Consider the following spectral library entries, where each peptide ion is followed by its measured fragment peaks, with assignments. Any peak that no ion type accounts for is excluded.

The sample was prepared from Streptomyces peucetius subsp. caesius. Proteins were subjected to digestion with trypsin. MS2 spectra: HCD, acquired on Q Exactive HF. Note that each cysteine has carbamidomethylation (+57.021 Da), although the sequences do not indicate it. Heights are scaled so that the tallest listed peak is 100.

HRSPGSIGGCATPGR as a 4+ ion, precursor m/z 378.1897
110.072/23 <imm(H)>
112.087/8 <imm(R-NH3)>
133.043/25 <imm(C(cam))>
155.082/8 <internal PG>
158.092/14 <y1-NH3>
165.101/12 <y3++>
175.119/50 <y1>
215.115/8 <y2-NH3>
232.141/17 <y2>
311.657/21 <b6++>
312.165/20 <y3-NH3>
329.193/100 <y3>
368.199/15 <b7++>
387.705/10 <b8-H2O++>
396.710/19 <b8++>
425.222/14 <b9++>
430.240/8 <y4>
501.273/8 <y5>
604.296/20 <b6-H2O>
622.305/16 <b6>
735.390/8 <b7>
849.429/11 <b9>
P(correct): 99%

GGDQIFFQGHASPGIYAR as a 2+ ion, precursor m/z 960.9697
175.119/28 <y1>
209.104/12 <internal HA>
230.078/22 <b3>
242.150/13 <internal QI>
244.093/31 <internal DQ>
358.135/42 <b4>
409.219/18 <y3>
443.229/23 <a5>
471.221/16 <b5>
590.295/12 <a6>
618.291/10 <b6>
676.380/63 <y6>
763.408/54 <y7>
834.445/42 <y8>
971.512/34 <y9>
1028.527/100 <y10>
1087.504/11 <b10>
1139.551/17 <y11-NH3>
1156.589/48 <y11>
1158.538/12 <b11>
1245.569/11 <b12>
1303.660/56 <y12>
1450.723/63 <y13>
P(correct): 99%